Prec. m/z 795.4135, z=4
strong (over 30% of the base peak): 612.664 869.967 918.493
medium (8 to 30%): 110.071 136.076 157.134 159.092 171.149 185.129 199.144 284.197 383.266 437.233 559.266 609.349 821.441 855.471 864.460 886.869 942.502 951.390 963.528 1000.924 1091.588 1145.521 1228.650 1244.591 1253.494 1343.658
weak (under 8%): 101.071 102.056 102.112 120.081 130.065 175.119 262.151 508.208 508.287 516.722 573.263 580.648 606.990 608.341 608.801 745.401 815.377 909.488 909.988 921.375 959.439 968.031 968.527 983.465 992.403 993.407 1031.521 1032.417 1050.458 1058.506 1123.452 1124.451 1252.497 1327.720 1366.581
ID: WGSTAFHNMLVVPPGSGIVHQVNLEYLGR 90%
Elemental formula: C145H220N40O39S | Calculated mass: 3177.6182 Da | Mass error: +2.1 ppm | Intensity explained: 59% | Cleavages seen: 13 of 28 | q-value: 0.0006 | Precursor neutral mass: 3177.625 Da | Stretches of unproven order: W1-M9, G15-I18, N23-E25, Y26-G28
Annotation: 101.071 immonium Q | 102.056 immonium E | 110.071 immonium H | 120.081 immonium F | 136.076 immonium Y | 159.092 immonium W | 171.149 int VV-CO | 175.119 y1 | 199.144 int VV | 508.208 b9-NH3 2+ | 508.287 y4 | 516.722 b9 2+ | 573.263 b10 2+ | 612.664 y17 3+ | 821.441 y15 2+ | 864.460 y7 | 869.967 y16 2+ | 909.488 y17-H2O 2+ | 909.988 y17-NH3 2+ | 918.493 y17 2+ | 963.528 y8 | 968.031 y18 2+ | 968.527 y18 2+ M+1 | 1091.588 y9 | 1145.521 b10 | 1228.650 y10 | 1244.591 b11 | 1327.720 y11 | 1343.658 b12

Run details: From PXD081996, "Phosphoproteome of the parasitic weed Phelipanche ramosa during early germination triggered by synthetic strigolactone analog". Experimental condition: organism: Phelipanche ramosa; material: seeds. Protease used: trypsin. Acquired on Orbitrap Exploris 240 with HCD.